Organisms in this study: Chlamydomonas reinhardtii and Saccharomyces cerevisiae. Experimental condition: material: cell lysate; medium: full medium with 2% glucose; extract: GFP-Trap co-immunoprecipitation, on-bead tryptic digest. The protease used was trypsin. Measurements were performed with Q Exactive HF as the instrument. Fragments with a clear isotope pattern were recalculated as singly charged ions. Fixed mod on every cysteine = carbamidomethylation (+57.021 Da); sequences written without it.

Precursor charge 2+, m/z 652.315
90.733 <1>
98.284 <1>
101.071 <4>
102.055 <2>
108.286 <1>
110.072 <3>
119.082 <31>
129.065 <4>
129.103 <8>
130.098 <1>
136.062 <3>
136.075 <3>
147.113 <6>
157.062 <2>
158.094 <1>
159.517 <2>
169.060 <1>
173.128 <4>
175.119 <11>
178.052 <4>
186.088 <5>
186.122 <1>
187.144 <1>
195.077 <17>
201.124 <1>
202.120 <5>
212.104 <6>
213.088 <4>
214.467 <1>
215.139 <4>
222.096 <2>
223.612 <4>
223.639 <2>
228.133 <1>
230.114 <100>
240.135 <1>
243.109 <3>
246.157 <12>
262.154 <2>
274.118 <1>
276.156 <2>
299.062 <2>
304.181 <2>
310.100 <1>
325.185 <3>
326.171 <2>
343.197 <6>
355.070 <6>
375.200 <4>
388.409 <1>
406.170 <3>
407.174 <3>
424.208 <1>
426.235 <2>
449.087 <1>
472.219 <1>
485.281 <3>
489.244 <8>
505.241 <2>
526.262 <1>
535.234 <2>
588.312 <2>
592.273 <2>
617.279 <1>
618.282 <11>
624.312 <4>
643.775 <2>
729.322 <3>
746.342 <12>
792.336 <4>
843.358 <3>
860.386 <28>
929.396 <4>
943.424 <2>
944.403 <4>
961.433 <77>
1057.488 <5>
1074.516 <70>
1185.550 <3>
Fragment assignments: immonium Q at 101.07; immonium E at 102.06; y1-NH3 at 158.09; y1 at 175.12; internal IT-CO at 187.14; a2 at 202.12; b2-H2O at 212.10; b2-NH3 at 213.09; internal IT at 215.14; b2 at 230.11; internal NQ at 243.11; y2 at 246.16; b3-H2O at 325.19; b3-NH3 at 326.17; b3 at 343.20; y3 at 375.20; b4-H2O at 426.24; y4-NH3 at 472.22; y4 at 489.24; y5 at 618.28; y6-NH3 at 729.32; y6 at 746.34; y7-NH3 at 843.36; y7 at 860.39; y8-H2O at 943.42; y8-NH3 at 944.40; y8 at 961.43; y9-NH3 at 1057.49; y9 at 1074.52; y10-NH3 at 1185.55
Rank 1: TQITNQENEAR
Match confidence: 0.99
Runners-up: none in contention
Protein's organism: Saccharomyces cerevisiae | Precursor neutral mass: 1302.615 Da | Stretches of unproven order: T1-Q2